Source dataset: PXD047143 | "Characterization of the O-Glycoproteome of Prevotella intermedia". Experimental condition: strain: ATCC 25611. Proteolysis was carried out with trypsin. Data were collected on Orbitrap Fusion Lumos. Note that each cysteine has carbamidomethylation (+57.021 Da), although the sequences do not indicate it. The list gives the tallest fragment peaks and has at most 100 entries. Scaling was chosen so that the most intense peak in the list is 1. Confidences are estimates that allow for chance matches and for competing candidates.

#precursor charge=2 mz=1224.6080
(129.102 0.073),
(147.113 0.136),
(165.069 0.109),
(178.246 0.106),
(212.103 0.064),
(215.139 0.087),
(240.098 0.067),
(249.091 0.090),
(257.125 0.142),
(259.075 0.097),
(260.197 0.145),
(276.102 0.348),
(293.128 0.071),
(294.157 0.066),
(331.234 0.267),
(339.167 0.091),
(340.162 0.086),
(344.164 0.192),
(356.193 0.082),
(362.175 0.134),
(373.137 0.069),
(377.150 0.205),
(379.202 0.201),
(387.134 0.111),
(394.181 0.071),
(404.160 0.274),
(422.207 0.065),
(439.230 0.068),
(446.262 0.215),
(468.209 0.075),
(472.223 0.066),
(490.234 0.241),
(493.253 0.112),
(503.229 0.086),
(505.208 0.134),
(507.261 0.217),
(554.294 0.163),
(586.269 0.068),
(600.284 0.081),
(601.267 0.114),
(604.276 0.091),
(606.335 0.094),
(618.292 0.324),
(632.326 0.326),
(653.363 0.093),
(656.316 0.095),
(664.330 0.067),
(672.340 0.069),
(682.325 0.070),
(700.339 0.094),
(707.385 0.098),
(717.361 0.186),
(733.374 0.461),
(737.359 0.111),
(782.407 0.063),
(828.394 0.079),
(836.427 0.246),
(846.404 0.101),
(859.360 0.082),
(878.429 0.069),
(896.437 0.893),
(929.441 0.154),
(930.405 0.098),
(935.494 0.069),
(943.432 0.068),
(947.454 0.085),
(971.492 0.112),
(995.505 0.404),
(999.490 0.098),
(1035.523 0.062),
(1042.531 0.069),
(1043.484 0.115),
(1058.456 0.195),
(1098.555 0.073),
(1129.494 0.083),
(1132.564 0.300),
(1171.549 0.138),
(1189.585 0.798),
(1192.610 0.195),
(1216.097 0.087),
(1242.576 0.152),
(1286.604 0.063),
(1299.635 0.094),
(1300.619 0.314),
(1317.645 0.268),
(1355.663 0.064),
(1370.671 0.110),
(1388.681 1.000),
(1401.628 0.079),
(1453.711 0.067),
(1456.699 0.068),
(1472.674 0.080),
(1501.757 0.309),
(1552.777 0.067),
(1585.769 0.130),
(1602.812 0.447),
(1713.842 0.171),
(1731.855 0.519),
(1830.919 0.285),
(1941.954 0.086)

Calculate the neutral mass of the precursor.
Neutral mass: 2447.201 Da; formula: (m/z − 1.00728) × 2.

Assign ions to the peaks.
y13 = 1388.681, y8 = 896.437, y11 = 1189.585, y16 = 1731.855, y7 = 733.374, y15 = 1602.812, y9 = 995.505, int(M[+15.9949]Q) = 276.102, y6 = 632.326, b5 = 618.292, y12-NH3 = 1300.619, y14 = 1501.757, y10 = 1132.564, y17 = 1830.919, int(M[+15.9949]QQ) = 404.160, y12 = 1317.645, y3 = 331.234, b4 = 490.234, y4 = 446.262, int(TM[+15.9949]Q) = 377.150, parent-CH4SO++ = 1192.610, b3-H2O = 344.164, b6 = 717.361, y16-H2O = 1713.842, b5-CH4SO = 554.294, b8-H2O = 929.441, y2 = 260.197, int(QQ) = 257.125, y1 = 147.113, b3 = 362.175, int(TM[+15.9949]QQ) = 505.208, b5-NH3 = 601.267, y13-H2O = 1370.671, b7 = 846.404, b6-NH3 = 700.339, b12-NH3 = 1299.635, b6-CH4SO = 653.363, int(TM[+15.9949]) = 249.091, b2 = 215.139, parent-NH3++ = 1216.097, y18-NH3 = 1941.954, int(M[+15.9949]QQV) = 503.229, b8 = 947.454, int(QQV) = 356.193, b5-H2O = 600.284, b7-H2O = 828.394, y1-H2O = 129.102, int(AQGH) = 394.181, int(GEDA) = 373.137, y8-H2O = 878.429, b9-H2O = 1042.531, b14 = 1552.777, b13 = 1453.711, int(GHV) = 294.157, b4-H2O = 472.223, b7-CH4SO = 782.407

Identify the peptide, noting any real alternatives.
  LTM[+15.9949]QQVETIAQGHVYTGEDALK, near certain, 99%

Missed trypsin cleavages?
Count: 0.